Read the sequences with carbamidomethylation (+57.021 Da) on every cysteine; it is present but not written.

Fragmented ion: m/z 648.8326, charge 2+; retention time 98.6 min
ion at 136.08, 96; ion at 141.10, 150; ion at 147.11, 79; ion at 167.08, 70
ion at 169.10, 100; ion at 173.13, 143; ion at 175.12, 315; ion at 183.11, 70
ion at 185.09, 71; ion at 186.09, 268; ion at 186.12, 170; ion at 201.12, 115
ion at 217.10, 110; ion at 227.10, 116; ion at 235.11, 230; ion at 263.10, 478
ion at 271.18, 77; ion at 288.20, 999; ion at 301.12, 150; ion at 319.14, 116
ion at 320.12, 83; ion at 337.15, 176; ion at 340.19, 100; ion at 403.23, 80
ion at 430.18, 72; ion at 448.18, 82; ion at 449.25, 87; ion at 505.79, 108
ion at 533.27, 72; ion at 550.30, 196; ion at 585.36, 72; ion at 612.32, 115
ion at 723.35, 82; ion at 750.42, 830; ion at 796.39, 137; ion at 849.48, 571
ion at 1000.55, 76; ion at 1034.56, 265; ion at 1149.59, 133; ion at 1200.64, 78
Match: FDGQVTVFDLR (0.99)
Formula: C59H89N15O18
Precursor mass error: -0.3 ppm
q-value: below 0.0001
Organism: Cupriavidus metallidurans
Peaks accounted for:
- 288.20: y2
- 750.42: y6
- 849.48: y7
- 263.10: b2
- 175.12: y1
- 186.09: internal GQ
- 1034.56: y9
- 235.11: a2
- 550.30: y4
- 301.12: internal DGQ
- 173.13: internal VT-CO
- 1149.59: y10
- 201.12: internal VT
- 320.12: b3
- 448.18: b4
- 403.23: y3
- 271.18: y2-NH3
- 430.18: b4-H2O
- 533.27: y4-NH3
- 183.11: internal VT-H2O

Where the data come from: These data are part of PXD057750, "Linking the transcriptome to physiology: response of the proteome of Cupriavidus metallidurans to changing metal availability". Biological source: Cupriavidus metallidurans CH34. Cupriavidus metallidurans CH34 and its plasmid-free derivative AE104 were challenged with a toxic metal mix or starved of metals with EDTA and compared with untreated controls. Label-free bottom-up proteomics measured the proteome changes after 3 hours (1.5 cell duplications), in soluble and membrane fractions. Experimental condition: medium: Tris-buffered mineral salt medium with sodium gluconate. Digestion protease: trypsin. The peptide ions were fragmented by HCD; the mass spectrometer was Orbitrap Exploris 480.